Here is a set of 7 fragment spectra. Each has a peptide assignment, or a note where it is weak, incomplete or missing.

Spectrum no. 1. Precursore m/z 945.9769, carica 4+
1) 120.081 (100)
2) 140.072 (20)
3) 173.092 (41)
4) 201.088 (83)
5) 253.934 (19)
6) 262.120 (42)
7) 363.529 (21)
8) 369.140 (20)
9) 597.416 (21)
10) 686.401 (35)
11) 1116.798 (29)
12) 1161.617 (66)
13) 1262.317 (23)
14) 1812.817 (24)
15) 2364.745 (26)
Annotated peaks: 686.401 y6, 201.088 b2, 173.092 a2, 262.120 FN internal, 120.081 imm F
Candidate sequences: {"AEFNLNGLDADEYPHLPQIEEHHAIQIPTDLLK": "60%"}

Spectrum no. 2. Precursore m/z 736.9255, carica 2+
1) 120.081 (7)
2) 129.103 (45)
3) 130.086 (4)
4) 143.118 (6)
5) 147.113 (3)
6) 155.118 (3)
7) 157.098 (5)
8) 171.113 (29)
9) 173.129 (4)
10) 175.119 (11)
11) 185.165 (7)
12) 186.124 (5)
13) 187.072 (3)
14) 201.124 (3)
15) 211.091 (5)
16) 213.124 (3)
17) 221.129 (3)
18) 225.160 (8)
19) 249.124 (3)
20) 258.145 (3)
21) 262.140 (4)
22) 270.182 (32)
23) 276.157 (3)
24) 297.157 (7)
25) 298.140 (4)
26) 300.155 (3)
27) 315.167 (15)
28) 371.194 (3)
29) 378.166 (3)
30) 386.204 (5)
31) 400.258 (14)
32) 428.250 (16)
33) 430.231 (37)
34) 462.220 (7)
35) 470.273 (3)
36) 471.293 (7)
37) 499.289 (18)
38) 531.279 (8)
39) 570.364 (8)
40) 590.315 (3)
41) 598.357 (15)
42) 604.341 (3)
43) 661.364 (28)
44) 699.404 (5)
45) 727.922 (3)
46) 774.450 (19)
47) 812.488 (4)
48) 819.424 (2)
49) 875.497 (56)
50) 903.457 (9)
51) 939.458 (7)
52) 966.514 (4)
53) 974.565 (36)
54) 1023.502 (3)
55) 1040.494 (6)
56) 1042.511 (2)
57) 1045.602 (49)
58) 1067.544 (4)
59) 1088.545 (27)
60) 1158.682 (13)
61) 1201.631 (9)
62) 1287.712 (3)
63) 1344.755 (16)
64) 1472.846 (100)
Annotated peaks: 175.119 y1, 604.341 y6, 661.364 y7, 774.450 y8, 875.497 y9, 974.565 y10, 1045.602 y11, 1158.682 y12, 1344.755 y14, 186.124 b2, 315.167 b3, 428.250 b4, 499.289 b5, 598.357 b6, 699.404 b7, 812.488 b8, 297.157 b3-H2O, 298.140 b3-NH3, 400.258 a4, 471.293 a5, 570.364 a6, 727.922 p-H2O^2+, 1472.846 p, 143.118 AV-CO internal, 171.113 AV internal, 173.129 VT-CO internal, 187.072 GE internal, 201.124 VT internal, 300.155 GEI internal, 371.194 GEIA internal
Candidate sequences: {"KGEIAVTIGTSGAIR": "99%"}
Modifications: none
Calculated monoisotopic mass: 1471.8358 Da
Share of listed intensity explained: 64%
Protein's organism: Bacillus subtilis

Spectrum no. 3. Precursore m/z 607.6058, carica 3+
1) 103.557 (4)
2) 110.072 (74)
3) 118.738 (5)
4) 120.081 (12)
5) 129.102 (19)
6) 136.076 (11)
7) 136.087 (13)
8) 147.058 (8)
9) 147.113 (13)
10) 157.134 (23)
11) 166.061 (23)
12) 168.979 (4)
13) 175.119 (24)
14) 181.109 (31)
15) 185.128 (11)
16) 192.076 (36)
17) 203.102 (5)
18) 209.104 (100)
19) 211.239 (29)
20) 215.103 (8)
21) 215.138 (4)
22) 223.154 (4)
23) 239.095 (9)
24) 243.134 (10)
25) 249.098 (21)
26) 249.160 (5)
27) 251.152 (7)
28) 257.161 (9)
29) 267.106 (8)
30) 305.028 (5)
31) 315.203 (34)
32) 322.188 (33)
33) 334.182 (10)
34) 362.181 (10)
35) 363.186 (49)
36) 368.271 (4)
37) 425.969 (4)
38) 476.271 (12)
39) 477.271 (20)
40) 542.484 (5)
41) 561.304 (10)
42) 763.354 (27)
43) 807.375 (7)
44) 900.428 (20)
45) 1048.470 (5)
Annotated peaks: 147.113 y1, 561.304 y4, 763.354 y6, 900.428 y7, 209.104 b2, 322.188 b3, 129.102 y1-H2O, 181.109 a2, 223.154 HL-CO internal, 251.152 HL internal, 110.072 imm H, 120.081 imm F, 136.076 imm Y
Candidate sequences: {"AHLYC[+71.0371]DFHSDEREK": "90%"}
Protein's organism: Bacillus subtilis

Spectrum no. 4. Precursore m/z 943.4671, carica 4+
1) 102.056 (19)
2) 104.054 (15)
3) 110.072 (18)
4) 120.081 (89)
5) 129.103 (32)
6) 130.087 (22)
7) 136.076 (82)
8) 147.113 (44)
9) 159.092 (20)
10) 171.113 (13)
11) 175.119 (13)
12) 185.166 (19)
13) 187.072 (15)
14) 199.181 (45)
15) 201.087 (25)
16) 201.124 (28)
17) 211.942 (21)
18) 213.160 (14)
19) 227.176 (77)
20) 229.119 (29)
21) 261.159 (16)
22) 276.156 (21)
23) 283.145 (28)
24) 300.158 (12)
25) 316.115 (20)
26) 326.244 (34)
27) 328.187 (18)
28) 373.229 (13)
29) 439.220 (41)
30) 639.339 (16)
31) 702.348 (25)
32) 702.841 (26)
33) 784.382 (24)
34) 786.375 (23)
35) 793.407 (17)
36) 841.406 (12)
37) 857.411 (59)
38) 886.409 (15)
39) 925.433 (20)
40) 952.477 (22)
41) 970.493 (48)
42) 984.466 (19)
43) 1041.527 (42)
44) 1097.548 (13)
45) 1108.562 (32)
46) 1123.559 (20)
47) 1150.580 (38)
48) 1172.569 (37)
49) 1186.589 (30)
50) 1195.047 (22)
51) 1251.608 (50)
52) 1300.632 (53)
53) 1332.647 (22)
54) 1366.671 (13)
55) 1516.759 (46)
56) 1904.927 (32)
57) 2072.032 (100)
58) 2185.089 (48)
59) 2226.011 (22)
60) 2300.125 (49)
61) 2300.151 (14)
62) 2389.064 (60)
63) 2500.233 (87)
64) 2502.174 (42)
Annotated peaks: 147.113 y1, 276.156 y2, 439.220 y3, 639.339 y5, 786.375 y6, 857.411 y7, 970.493 y8, 1041.527 y9, 1172.569 y10, 1108.562 y30^3+, 886.409 b6, 1332.647 b10, 702.348 b11^2+, 1516.759 b12, 952.477 b16^2+, 2072.032 b18, 2185.089 b19, 2300.125 b20, 1150.580 b20^2+, 2500.233 b22, 129.103 y1-H2O, 130.087 y1-NH3, 793.407 y7-CH4SO, 841.406 y15-H2O^2+, 1186.589 b9-NH3, 171.113 GI internal, 187.072 DA internal, 201.087 EA internal, 201.124 SI internal, 229.119 ID internal, 300.158 GIE internal, 316.115 DAE internal, 102.056 imm E, 104.054 imm M, 120.081 imm F, 136.076 imm Y
Candidate sequences: {"YRQFYQFGIEAIGSKDPAIDAEVMALAM(+15.99)SIYEK": "99%"}
Modifications: oxidation on M28
Calculated monoisotopic mass: 3769.8372 Da
Share of listed intensity explained: 63%
Protein's organism: Bacillus subtilis

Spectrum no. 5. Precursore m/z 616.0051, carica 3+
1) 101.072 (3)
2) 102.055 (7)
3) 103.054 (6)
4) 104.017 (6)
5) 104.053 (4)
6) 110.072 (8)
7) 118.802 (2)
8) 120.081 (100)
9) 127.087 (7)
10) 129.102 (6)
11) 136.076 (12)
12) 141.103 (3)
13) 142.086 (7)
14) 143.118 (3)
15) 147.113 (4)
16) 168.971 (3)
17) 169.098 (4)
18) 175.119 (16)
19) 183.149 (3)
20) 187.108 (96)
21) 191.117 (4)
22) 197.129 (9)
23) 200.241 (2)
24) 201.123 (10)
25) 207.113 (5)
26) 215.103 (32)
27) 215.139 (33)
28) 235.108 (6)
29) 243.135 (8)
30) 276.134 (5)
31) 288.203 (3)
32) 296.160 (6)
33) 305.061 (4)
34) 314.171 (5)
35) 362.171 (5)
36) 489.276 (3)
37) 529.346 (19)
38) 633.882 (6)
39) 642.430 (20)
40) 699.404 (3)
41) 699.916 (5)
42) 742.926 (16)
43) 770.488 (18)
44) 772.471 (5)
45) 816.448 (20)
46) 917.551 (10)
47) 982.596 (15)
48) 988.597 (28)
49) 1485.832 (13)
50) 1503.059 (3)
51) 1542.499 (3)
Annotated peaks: 175.119 y1, 288.203 y2, 489.276 y4, 772.471 y7, 982.596 y9, 633.882 y12^2+, 699.404 y13^2+, 742.926 y14^2+, 816.448 y15^2+, 215.103 b2, 362.171 b3, 187.108 a2, 201.123 SL internal, 207.113 FS-CO internal, 235.108 FS internal, 104.053 imm M, 120.081 imm F
Candidate sequences: {"DVFSMGARPIAVLNSLR": "99%"}
Modifications: none
Calculated monoisotopic mass: 1844.9931 Da
Share of listed intensity explained: 55%
Protein's organism: Bacillus subtilis

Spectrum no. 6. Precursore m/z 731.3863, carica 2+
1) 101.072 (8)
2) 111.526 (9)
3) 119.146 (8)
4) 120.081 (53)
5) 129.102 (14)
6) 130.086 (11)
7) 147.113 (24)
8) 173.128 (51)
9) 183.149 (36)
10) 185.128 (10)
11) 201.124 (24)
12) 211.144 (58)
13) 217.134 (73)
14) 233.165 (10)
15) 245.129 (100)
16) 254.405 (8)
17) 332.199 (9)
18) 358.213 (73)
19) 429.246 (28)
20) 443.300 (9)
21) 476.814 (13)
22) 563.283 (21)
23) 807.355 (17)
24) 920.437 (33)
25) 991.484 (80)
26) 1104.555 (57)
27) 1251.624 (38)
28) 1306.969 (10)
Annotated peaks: 147.113 y1, 563.283 y4, 807.355 y6, 920.437 y7, 991.484 y8, 1104.555 y9, 1251.624 y10, 211.144 b2, 358.213 b3, 129.102 y1-H2O, 130.086 y1-NH3, 183.149 a2, 185.128 LA internal, 217.134 PF-CO internal, 245.129 PF internal, 332.199 FLA internal, 429.246 PFLA internal, 120.081 imm F
Candidate sequences: {"IPFLAIEDC[+71.0371]IEK": "90%"}
Protein's organism: Bacillus subtilis

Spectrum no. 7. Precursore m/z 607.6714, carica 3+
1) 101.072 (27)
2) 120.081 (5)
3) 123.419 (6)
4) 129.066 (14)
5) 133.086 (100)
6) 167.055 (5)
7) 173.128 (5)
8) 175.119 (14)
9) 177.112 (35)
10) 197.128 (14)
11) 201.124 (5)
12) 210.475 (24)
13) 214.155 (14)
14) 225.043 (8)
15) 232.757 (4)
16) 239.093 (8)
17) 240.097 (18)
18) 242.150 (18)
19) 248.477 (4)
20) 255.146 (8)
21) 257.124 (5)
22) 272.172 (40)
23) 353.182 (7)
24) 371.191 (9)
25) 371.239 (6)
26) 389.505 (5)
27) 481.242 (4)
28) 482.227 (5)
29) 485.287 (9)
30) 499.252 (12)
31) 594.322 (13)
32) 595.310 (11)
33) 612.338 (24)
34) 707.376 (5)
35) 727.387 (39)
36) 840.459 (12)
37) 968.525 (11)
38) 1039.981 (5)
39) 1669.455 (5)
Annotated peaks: 175.119 y1, 272.172 y2, 371.239 y3, 485.287 y4, 727.387 y6, 840.459 y7, 968.525 y8, 242.150 b2, 371.191 b3, 499.252 b4, 612.338 b5, 255.146 y2-NH3, 353.182 b3-H2O, 481.242 b4-H2O, 482.227 b4-NH3, 594.322 b5-H2O, 595.310 b5-NH3, 101.072 a1, 214.155 a2, 197.128 VP internal, 257.124 QQ internal
Candidate sequences: {"QLEQLIQQLNQNVPR": "99%"}
Modifications: none
Calculated monoisotopic mass: 1819.9904 Da
Share of listed intensity explained: 54%
Protein's organism: Bacillus subtilis

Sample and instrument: Sample organism: Bacillus subtilis subsp. subtilis str. 168. Cleaved with trypsin. Mass spectrometer used: Q Exactive.